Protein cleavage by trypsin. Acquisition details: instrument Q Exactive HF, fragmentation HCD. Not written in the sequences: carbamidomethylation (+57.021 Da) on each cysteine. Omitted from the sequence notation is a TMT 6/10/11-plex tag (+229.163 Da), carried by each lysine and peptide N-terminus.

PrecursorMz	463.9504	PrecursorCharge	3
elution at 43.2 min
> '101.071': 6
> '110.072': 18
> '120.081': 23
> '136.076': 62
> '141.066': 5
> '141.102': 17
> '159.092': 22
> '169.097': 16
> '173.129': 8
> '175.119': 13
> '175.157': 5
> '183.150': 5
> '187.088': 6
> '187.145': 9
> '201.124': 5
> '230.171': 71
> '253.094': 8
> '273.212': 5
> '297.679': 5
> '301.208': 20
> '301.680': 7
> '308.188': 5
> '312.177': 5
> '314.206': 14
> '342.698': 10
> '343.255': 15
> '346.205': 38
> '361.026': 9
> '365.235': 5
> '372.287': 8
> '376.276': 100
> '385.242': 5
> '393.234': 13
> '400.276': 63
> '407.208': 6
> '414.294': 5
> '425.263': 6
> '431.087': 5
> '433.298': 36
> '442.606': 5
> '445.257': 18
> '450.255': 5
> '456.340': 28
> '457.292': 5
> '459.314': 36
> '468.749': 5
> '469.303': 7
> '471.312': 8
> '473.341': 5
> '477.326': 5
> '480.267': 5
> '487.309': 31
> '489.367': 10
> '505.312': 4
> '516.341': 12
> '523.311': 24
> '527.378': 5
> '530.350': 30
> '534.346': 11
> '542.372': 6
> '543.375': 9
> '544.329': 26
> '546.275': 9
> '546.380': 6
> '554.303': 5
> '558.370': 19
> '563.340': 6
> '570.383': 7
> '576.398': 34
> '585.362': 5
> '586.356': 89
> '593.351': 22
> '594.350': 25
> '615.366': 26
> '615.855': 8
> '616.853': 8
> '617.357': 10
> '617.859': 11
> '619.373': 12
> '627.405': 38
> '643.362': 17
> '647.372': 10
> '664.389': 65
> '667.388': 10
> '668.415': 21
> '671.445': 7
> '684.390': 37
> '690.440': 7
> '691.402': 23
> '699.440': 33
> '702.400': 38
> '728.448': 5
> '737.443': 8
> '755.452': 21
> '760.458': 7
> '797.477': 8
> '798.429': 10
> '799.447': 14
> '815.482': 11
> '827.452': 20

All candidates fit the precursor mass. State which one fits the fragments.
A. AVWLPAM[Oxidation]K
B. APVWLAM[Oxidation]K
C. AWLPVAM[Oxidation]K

Best fit: A

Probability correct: 99%
Peak identities: 376.28 is y1, 586.36 is b3, 230.17 is intact tag, 400.28 is b2, 627.41 is y4-CH4SO, 346.21 is y4^2, 459.31 is y2-CH4SO, 699.44 is b4, 530.35 is y3-CH4SO, 594.35 is y3, 523.31 is y2, 691.40 is y4, 159.09 is immonium W, 301.21 is b1, 314.21 is y4-CH4SO^2, 671.45 is a4, 273.21 is a1, 297.68 is y3^2